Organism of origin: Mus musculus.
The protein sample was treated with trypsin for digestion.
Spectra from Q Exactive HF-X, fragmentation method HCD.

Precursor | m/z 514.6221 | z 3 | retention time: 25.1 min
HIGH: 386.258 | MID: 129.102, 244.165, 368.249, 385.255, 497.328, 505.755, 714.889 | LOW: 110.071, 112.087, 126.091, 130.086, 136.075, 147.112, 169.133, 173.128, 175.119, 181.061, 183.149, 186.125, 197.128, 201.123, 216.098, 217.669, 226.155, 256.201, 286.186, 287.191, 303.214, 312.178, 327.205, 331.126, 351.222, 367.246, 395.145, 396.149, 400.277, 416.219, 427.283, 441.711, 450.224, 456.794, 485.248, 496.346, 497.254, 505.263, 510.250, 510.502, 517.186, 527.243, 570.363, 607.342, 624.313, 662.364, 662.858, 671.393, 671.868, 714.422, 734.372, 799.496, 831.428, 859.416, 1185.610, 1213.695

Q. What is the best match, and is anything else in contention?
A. {"ISQDADLKTPTKPK": "secure"}

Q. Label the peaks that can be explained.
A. {"y1+": 147.112, "y2+": 244.165, "y5+": 570.363, "y7+": 799.496, "y8++": 456.794, "y11+": 1213.695, "y11++": 607.342, "y13++": 714.889, "b2+": 201.123, "y1-H2O+": 129.102, "y1-NH3+": 130.086, "y2-H2O+": 226.155, "y6-H2O++": 327.205, "y12-H2O++": 662.364, "y12-NH3++": 662.858, "a2+": 173.128}

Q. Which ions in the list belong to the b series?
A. b2.

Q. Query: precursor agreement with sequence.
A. The deviation from the calculated m/z of 514.6226 is -1.0 ppm.